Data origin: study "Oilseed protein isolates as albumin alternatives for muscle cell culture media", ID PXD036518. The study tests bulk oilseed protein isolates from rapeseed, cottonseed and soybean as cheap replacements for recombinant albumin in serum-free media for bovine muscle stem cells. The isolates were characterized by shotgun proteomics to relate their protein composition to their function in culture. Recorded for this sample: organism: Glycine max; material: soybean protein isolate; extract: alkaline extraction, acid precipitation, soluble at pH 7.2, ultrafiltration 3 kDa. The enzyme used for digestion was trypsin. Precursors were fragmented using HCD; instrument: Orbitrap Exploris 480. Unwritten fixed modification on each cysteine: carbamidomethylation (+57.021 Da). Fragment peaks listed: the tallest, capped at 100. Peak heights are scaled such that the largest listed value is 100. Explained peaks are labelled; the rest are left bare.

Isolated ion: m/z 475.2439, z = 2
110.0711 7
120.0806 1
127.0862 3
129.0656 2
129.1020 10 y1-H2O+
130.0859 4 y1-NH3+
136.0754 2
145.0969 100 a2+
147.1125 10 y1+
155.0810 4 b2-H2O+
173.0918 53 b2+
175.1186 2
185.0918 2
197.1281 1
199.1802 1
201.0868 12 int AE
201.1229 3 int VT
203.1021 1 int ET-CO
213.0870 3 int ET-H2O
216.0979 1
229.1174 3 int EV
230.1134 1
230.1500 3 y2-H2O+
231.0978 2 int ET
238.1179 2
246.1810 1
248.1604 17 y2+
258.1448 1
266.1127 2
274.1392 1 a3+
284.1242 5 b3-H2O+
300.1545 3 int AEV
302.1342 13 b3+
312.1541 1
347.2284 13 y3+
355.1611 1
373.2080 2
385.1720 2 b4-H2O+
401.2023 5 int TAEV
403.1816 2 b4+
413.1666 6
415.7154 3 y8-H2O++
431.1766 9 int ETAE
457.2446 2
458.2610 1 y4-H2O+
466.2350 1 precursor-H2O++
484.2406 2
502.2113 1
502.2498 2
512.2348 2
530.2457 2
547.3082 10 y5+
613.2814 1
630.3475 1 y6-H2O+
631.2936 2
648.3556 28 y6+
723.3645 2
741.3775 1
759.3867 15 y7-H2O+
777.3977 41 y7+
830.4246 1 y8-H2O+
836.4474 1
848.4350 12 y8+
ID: TAETAEVTK
How sure: 99%
Modified residues: none; Theoretical neutral mass: 948.4764 Da; Mass error: -3.3 ppm; Cleavages seen: 7 of 8; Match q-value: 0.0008